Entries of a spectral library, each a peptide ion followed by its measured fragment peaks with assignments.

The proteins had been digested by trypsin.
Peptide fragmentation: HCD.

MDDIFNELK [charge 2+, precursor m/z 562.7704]
84.045 14 imm(E-H2O)
84.082 21 imm(K-NH3)
86.097 100 imm(L/I)
87.056 7 imm(N)
102.055 15 imm(E)
104.053 58 imm(M)
110.072 32
115.051 7
120.081 75 imm(F)
129.102 20 y1-H2O+
130.066 6
130.087 11 y1-NH3+
132.081 8
136.076 23
147.113 20 y1+
159.092 11
169.133 9
174.058 6
175.119 12
187.087 11
187.144 9
201.070 9
201.124 12 internal-DI-CO
207.113 9
219.080 8 a2+
229.119 7 internal-DI
233.165 15
246.124 18
247.075 11 b2+
260.198 10 y2+
262.119 6 internal-FN
274.119 7
362.101 13 b3+
503.281 7 y4+
580.927 6
650.351 15 y5+
852.446 12
865.466 7
878.463 8 y7+
993.489 11 y8+
Confidence: secure, 99%

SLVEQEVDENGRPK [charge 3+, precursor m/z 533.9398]
129.103 20 y1-H2O+
130.087 11 y1-NH3+
147.113 14 y1+
167.056 14
169.134 17
173.129 100 a2+
197.129 8
199.181 12
201.124 51 b2+
217.137 15
225.043 18
227.176 11
229.118 9 internal-VE
239.095 30
242.150 31
244.166 12 y2+
258.109 13 internal-EQ
299.061 13
369.141 9
457.287 9 y4+
459.256 8
556.307 31
571.334 18 y5+
577.286 14 y10-H2O++
577.779 15 y10-NH3++
613.332 40
641.806 11 y11-H2O++
650.265 8
650.807 10 y11++
657.409 9
700.366 23 y6+
700.850 9
714.379 46
728.440 10
815.402 36 y7+
821.408 14
827.460 16
841.523 9
914.467 18 y8+
1043.505 14 y9+
Confidence: secure, 99%

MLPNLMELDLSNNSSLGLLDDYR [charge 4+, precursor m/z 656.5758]
187.144 19
199.181 15 internal-LL-CO
200.140 24 internal-NL-CO
201.124 15 internal-LS
212.103 29 internal-PN
215.139 15
217.138 40 a2+
227.176 21 internal-LL
228.134 15 internal-NL
229.118 16 internal-LD
263.100 15
299.172 16
320.124 29
325.188 41 internal-LPN
338.182 100 y2+
422.183 59
453.209 18 y3+
456.228 19 b4+
535.267 94
568.237 56 y4+
569.314 16 b5+
575.314 20
585.272 16 internal-PNLME
629.312 16
634.308 16
648.349 31
681.323 69 y5+
700.358 15 b6+
704.359 16
749.398 35
794.386 16
813.380 24
829.407 17 b7+
834.389 32 y7-NH3+
851.430 78 y7+
853.415 15
947.467 27 y8-NH3+
964.512 15 y8+
1051.539 23 y9+
1138.571 17 y10+
Confidence: secure, 99%

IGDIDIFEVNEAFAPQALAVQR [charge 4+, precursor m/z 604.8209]
175.119 16 y1+
183.113 28
201.123 28
211.109 11
226.118 38 internal-PQ
229.119 12
244.092 22 internal-NE
261.157 21
272.175 10
277.118 18 internal-FE
286.141 19 b3+
297.156 19 internal-APQ
303.178 12 y2+
315.130 16 internal-NEA
339.167 37
357.177 15
401.167 15 internal-GDID
402.247 29 y3+
410.203 10
441.762 37 y8++
447.236 12
473.283 74 y4+
479.226 14
496.242 11 b5-H2O+
497.237 14
514.249 30 b5+
531.270 18
586.368 41 y5+
618.297 20
627.342 15 b6+
630.340 15
657.404 58 y6+
675.322 77
774.401 10 b7+
785.458 23 y7+
822.390 100
882.516 64 y8+
903.449 9 b8+
953.553 19 y9+
1100.626 13 y10+
Confidence: secure, 99%

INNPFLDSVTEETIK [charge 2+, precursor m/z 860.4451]
120.081 57 imm(F)
129.103 17 y1-H2O+
136.076 33
147.113 21 y1+
169.098 27
175.120 25
211.108 22 b2-NH3+
217.134 33 internal-PF-CO
226.119 17
228.135 100 b2+
229.094 25 internal-NN
245.130 28 internal-PF
325.151 18 b3-NH3+
339.204 18
342.178 32 b3+
358.212 16 internal-PFL
361.245 19 y3+
473.240 30 internal-PFLD
490.289 17 y4+
553.278 17
564.267 25
569.275 20 b5-NH3+
666.357 21
689.859 39 y12++
720.378 47 y6+
819.449 18 y7+
906.489 41
907.479 19
928.452 26
1021.508 96 y9+
1088.488 39
1101.516 16
1134.592 78 y10+
1164.580 17
1201.563 17
1210.615 18
1281.644 29
1369.671 26
1378.710 97 y12+
1617.763 22
Confidence: secure, 99%